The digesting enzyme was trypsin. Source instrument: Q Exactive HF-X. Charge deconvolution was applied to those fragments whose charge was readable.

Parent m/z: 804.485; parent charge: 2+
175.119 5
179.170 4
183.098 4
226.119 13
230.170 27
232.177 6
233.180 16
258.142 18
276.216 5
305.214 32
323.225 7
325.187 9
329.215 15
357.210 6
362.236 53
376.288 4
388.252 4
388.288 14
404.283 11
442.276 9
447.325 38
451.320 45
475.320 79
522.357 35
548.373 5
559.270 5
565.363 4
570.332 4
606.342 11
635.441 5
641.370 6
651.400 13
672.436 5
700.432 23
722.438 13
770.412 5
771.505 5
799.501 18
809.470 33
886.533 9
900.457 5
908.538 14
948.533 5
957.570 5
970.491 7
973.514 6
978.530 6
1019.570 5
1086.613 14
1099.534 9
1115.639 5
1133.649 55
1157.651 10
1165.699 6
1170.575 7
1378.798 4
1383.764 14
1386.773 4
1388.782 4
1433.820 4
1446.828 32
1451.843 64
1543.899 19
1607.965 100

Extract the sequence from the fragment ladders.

Neutral mass 1606.955 Da (precursor m/z 804.485, 2+).

With water plus a proton (19.018) as the starting point, the y ladder from the C-terminus reads:
y1 451.320: +432.302 = K(+304.21)
y2 522.357: +71.037 = A
y3 651.400: +129.043 = E
y4 722.438: +71.038 = A
y5 809.470: +87.032 = S
y6 908.538: +99.068 = V
y8 1133.649: +225.111 = a gap that could be P + Q
Last y ion to MH+: 474.31 = a gap that could be A + V, or G + L/I, after taking off the terminal +304.21

Series: b; read from: N-terminus; start: a proton (1.007):
b1 362.236: +361.229 = G with the terminal +304.21
b2 475.320: +113.084 = L/I
b4 700.432: +225.112 = a gap that could be P + Q
b5 799.501: +99.069 = V
b6 886.533: +87.032 = S
b7 957.570: +71.037 = A
b8 1086.613: +129.043 = E
b9 1157.651: +71.038 = A
The last b ion falls 432.30 short of MH+ minus water, which corresponds to K(+304.21)

Reading, N- to C-terminus: (tmtpro)-GL<gap 225.112>VSAEAK(tmtpro) (unresolved stretches are given as masses). Each L may be isoleucine.

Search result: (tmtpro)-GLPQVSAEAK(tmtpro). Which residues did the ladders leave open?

- PQ: calculated 225.111, observed 225.112
Whole peptide: calculated 1606.954 Da, measured 1606.955.

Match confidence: 99%
Peak identities:
| m/z | ion |
|---|---|
| 451.32 | y1 |
| 522.36 | y2 |
| 651.40 | y3 |
| 722.44 | y4 |
| 809.47 | y5 |
| 908.54 | y6 |
| 1133.65 | y8 |
| 362.24 | b1 |
| 475.32 | b2 |
| 700.43 | b4 |
| 799.50 | b5 |
| 886.53 | b6 |
| 957.57 | b7 |
| 1086.61 | b8 |
| 1157.65 | b9 |
| 1019.57 | y7-17 |
| 1115.64 | y8-18 |
| 447.33 | a2 |
| 672.44 | a4 |
| 771.51 | a5 |
| 1607.97 | precursor |
| 226.12 | internal PQ |
| 325.19 | internal PQV |
| 305.21 | cleaved tag |